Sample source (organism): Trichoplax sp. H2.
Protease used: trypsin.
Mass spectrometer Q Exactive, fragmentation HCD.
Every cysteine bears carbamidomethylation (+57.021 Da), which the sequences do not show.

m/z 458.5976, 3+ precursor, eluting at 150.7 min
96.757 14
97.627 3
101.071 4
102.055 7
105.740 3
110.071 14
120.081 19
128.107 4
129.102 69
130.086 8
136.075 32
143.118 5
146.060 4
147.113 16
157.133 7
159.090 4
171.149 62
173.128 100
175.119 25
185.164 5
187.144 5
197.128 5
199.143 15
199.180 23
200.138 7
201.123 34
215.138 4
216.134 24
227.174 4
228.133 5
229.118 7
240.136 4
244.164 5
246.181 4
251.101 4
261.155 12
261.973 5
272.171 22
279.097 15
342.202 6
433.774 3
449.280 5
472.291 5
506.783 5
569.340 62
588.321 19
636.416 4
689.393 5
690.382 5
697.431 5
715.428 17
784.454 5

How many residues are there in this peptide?
The peptide has 12 residues.

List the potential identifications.
VVYDLSKPPLSR, 99%

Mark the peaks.
imm. Y 136.075
a2 171.149
y1 175.119
b2 199.143
y4-NH3^2 228.133
y8^2 449.280
y4 472.291
y5 569.340
y10^2 588.321
y6 697.431
y7 784.454